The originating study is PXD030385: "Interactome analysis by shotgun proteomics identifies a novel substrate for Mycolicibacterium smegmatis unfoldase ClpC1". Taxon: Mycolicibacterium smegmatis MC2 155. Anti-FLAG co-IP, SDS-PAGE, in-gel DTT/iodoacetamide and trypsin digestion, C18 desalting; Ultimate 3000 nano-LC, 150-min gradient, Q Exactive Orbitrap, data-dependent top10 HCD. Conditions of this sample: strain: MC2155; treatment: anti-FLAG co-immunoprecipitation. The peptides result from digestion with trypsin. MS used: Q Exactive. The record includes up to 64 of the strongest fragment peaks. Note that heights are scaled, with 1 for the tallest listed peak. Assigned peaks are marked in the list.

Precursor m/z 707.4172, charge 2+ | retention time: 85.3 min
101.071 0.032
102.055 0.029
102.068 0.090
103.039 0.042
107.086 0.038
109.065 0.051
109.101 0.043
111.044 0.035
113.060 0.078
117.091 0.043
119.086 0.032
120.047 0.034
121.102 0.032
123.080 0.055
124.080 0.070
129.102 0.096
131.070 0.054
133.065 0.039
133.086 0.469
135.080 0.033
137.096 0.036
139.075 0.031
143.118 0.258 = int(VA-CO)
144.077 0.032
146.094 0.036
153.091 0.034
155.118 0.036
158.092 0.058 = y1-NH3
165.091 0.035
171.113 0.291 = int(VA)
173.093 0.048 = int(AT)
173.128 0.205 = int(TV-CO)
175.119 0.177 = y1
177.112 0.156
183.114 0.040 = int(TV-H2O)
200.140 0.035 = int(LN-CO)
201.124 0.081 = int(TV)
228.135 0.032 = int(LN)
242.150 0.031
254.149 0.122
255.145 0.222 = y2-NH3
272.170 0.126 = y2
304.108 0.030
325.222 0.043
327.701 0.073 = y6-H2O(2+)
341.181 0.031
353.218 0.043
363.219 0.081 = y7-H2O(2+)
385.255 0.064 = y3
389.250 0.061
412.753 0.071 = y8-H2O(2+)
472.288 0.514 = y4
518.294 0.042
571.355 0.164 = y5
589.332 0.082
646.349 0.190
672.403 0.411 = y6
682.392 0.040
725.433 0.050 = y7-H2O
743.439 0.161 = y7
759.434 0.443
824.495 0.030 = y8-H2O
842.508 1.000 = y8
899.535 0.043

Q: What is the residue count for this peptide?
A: Peptide length = 13 residues.

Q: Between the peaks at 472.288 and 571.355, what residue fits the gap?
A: Here the gap is 99.067, a match for valine (V) with its residue mass of 99.068.

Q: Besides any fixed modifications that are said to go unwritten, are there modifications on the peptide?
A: No, there is none to report.

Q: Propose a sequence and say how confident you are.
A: TLNSRVATVSLPR (prob. 90%)

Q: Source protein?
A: Trypsin (P00761, Sus scrofa), residues 103 to 115.

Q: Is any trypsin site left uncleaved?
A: 1 found, after R5.

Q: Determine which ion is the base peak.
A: You are looking at y8 at m/z 842.508, which corresponds to the last 8 residues (VATVSLPR), charge 1+.